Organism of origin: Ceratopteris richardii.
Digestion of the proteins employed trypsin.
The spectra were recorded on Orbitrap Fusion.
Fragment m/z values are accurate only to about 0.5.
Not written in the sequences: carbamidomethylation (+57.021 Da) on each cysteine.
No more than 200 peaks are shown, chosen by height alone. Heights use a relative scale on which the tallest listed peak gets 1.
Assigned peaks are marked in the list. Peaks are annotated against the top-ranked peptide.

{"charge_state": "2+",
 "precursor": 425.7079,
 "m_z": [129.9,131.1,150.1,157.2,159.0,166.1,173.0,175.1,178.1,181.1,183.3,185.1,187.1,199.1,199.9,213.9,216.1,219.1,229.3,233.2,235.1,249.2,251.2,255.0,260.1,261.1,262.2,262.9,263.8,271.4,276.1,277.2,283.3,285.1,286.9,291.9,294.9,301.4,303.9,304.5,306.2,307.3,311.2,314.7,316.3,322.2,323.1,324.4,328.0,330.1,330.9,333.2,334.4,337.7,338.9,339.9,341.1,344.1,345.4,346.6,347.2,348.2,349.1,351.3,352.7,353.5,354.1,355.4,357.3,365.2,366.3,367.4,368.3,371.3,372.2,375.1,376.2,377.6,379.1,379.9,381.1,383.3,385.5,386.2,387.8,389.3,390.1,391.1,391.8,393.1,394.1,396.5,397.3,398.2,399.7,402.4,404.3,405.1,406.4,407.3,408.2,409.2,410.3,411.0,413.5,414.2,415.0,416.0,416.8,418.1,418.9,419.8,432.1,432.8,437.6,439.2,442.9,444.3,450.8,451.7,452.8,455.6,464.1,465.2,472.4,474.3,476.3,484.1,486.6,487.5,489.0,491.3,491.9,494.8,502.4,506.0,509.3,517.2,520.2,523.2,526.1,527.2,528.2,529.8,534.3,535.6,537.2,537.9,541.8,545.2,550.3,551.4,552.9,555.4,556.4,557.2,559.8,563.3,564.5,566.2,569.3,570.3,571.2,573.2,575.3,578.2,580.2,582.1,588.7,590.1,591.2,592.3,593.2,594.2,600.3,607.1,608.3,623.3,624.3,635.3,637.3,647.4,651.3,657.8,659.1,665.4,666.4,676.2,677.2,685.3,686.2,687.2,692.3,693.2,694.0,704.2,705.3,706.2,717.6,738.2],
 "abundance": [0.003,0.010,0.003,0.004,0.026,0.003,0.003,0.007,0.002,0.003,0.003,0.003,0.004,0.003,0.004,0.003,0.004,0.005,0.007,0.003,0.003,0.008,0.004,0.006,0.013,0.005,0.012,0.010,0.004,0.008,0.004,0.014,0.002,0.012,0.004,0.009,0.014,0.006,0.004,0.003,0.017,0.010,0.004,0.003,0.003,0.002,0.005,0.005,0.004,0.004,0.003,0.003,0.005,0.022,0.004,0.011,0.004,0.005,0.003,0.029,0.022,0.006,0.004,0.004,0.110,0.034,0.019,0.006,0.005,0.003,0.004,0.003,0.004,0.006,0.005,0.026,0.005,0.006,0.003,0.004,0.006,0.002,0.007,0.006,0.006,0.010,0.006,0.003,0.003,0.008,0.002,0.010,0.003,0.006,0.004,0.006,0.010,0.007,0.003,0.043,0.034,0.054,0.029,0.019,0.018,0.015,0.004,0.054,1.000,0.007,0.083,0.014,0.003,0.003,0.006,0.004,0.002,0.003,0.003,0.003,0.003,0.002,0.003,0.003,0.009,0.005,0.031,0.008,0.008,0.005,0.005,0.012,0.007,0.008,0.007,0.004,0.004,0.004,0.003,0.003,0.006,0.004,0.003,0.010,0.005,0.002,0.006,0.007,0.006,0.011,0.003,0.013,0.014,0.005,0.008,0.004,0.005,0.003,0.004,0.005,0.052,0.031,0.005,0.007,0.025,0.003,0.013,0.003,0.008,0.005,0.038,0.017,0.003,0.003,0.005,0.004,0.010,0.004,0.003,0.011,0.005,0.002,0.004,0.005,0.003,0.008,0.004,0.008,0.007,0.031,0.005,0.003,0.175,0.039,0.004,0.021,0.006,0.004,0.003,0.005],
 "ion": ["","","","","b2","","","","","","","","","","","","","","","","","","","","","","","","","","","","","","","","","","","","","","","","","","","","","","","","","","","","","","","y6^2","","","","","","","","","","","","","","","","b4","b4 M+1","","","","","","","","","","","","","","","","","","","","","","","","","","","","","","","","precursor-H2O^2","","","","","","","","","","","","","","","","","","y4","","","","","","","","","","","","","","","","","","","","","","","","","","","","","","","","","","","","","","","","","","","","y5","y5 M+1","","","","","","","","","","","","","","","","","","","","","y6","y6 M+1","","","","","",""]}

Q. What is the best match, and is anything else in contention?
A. SATDGLMR, 99%

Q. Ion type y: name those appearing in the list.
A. y4, y5 and y6.